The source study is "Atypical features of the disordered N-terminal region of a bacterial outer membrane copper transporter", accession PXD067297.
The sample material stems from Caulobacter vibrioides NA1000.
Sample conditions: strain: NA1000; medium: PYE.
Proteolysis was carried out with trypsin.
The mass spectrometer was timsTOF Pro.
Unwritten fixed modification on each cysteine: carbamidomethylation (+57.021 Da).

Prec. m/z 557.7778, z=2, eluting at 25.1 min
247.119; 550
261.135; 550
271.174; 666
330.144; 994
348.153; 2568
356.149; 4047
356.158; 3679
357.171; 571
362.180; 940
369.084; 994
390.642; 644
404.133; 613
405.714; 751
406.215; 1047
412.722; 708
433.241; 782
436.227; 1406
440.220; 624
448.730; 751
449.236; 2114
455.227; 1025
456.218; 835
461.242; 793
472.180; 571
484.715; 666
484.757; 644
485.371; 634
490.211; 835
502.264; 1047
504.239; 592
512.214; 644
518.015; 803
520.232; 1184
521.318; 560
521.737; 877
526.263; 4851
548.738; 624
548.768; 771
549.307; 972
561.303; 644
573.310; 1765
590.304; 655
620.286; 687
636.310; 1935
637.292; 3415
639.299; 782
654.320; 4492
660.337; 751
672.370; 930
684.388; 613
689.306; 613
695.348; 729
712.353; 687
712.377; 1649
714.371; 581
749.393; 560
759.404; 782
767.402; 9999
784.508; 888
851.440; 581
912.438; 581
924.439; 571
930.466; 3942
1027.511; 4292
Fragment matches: 356.158 = y3 +HAE, 455.227 = y4 +V, 526.263 = y5 +A, 654.320 = y6 +Q, 767.402 = y7 +L, 930.466 = y8 +Y, 1027.511 = y9 +P, 348.153 = b3 +SPY, 461.242 = b4 +L, 660.337 = b6 +QA, 759.404 = b7 +V, 448.730 = b8²⁺ +H, 636.310 = y6-H2O, 637.292 = y6-NH3, 749.393 = y7-H2O, 330.144 = b3-H2O, 440.220 = b8-NH3²⁺, 548.768 = parent-H2O²⁺, 436.227 = int(QAVH), 502.264 = int(PYLQ), 672.370 = int(PYLQAV)
Suggested sequence: SPYLQAVHAE
Estimated probability: 99%
Molecular formula: C50H75N13O16
Mass error: -4.0 ppm
Explained intensity: 57%
Cleavages seen: 8 of 9
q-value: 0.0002
Protein: tRNA-2-methylthio-N(6)-dimethylallyladenosine synthase (miaB, A0A0H3C5U7)
Taxon: Caulobacter vibrioides
Specificity: one end was not made by the enzyme